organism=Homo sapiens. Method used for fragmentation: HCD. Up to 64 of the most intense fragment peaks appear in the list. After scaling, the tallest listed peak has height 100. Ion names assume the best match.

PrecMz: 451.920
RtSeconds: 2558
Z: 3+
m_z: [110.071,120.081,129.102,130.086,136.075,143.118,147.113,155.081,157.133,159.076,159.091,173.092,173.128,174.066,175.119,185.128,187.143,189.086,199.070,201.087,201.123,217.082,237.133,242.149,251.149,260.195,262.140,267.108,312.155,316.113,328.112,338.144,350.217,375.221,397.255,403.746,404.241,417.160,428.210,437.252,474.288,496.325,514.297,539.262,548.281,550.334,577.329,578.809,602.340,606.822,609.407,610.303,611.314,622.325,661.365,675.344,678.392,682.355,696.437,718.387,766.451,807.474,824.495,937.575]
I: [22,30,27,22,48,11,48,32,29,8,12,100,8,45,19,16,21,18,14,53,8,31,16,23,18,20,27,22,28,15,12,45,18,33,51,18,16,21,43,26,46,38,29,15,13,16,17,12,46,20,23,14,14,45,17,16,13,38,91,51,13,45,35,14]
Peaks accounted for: 147.113 is y(1) +K, 260.195 is y(2) +I, 397.255 is y(3) +H, 496.325 is y(4) +V, 609.407 is y(5) +L, 696.437 is y(6) +S, 824.495 is y(7) +Q, 937.575 is y(8) +L, 577.329 is y(10)++ +DT, 201.087 is b(2) +AE, 316.113 is b(3) +D, 417.160 is b(4) +T, 129.102 is y(1)-H2O, 130.086 is y(1)-NH3, 807.474 is y(7)-NH3, 403.746 is y(7)-H2O++, 404.241 is y(7)-NH3++, 539.262 is b(10)-NH3++, 173.092 is a(2), 350.217 is int(LVH), 437.252 is int(SLVH), 110.071 is immonium H
Candidates:
  AEDTLQSLVHIK - 0.90
Modified residues: none
Formula: C59H100N16O20
Theoretical neutral mass: 1352.7300 Da
Taxon: Homo sapiens